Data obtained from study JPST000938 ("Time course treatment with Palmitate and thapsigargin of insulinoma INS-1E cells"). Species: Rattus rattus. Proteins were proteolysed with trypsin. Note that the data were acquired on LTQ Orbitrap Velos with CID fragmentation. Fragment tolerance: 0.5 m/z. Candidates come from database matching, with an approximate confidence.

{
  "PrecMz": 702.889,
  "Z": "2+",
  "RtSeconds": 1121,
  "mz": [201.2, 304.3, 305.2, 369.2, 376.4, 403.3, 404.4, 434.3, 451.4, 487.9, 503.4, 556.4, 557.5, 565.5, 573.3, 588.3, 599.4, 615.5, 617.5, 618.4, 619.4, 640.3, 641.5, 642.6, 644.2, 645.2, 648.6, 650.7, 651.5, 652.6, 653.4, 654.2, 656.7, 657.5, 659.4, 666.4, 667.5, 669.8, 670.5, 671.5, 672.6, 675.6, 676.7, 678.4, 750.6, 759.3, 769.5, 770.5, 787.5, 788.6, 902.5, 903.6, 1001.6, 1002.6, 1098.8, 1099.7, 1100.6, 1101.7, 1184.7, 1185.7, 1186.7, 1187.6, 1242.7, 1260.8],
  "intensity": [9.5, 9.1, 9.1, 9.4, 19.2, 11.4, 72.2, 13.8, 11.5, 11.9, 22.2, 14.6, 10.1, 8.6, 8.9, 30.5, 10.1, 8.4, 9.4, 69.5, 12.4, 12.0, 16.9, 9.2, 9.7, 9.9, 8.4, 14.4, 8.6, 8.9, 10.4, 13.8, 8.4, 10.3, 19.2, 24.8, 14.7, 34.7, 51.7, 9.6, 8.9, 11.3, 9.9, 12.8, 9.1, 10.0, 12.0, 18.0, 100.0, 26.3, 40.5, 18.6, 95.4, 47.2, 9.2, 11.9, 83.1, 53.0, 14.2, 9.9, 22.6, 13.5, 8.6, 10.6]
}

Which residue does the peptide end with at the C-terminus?
Arginine, written R.

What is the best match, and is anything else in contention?
(itraq8)-VVDQQQVER, 0.99

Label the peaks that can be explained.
{"y2": 304.3, "a1": 376.4, "y3": 403.3, "b1": 404.4, "b2": 503.4, "b3": 618.4, "b3 13C": 619.4, "y5": 659.4, "y6-H2O": 769.5, "y6-NH3": 770.5, "y6": 787.5, "y6 13C": 788.6, "y7": 902.5, "y7 13C": 903.6, "y8": 1001.6}

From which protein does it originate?
Transcriptional regulator ATRX (Atrx, A0A8I6GFB1, Rattus norvegicus), residues 2168 to 2176.